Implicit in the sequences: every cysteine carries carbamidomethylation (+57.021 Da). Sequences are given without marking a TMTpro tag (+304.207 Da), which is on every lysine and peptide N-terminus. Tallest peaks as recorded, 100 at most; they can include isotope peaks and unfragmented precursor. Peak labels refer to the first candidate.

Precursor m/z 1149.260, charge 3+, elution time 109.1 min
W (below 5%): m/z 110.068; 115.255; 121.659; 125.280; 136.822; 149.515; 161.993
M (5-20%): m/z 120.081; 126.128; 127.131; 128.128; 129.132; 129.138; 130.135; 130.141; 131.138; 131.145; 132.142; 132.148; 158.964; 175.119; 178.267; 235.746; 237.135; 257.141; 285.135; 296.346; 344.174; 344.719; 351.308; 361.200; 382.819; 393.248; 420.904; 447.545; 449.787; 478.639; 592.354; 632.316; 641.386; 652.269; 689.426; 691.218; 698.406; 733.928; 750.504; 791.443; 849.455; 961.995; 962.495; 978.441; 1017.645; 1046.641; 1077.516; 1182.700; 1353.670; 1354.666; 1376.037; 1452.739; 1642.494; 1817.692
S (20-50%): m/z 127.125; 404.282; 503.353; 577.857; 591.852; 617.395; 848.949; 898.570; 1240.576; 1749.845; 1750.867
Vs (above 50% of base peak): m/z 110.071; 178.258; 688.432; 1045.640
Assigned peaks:
175.119 y1 +R
361.200 y2 +W
632.316 y5 +AAE
978.441 y8 +CSV
1077.516 y9 +V
1240.576 y10 +Y
1353.670 y11 +I
1452.739 y12 +V
1749.845 y15 +PEA
404.282 b1 +V
503.353 b2 +V
617.395 b3 +N
688.432 b4 +A
898.570 b6 +PI
1045.640 b7 +F
1182.700 b8 +H
591.852 b8++
641.386 b9++ +V
698.406 b10++ +N
733.928 b11++ +A
791.443 b12++ +D
848.949 b13++ +D
961.995 b15++ +PE
344.174 y2-NH3
1017.645 a7
237.135 internal-HV
257.141 internal-FH-CO
285.135 internal-FH
110.071 H immonium
120.081 F immonium
126.128 reporter
127.125 reporter
127.131 reporter
128.128 reporter
129.132 reporter
129.138 reporter
130.135 reporter
130.141 reporter
131.138 reporter
131.145 reporter
132.142 reporter
132.148 reporter
592.354 b8++ isotope
849.455 b13++ isotope
962.495 b15++ isotope
1046.641 b7 isotope
1354.666 y11 isotope
Sequences that fit:
1) VVNAPIFHVNADDPEAVIYVCSVAAEWR, probability 0.99
Modified residues: only the fixed ones
Share of listed intensity explained: 70%
Source protein: 2-oxoglutarate dehydrogenase-like, mitochondrial (Ogdhl, E9Q7L0)
Position in protein: 473-500

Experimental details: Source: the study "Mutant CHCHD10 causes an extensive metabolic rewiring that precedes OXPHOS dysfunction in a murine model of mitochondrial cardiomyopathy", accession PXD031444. Sampled organism(s): Mus musculus. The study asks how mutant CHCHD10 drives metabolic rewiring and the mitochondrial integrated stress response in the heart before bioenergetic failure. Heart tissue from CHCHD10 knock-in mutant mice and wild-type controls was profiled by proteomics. For digestion, trypsin was used. Instrument used: Orbitrap Fusion Lumos. Fragmentation used: HCD.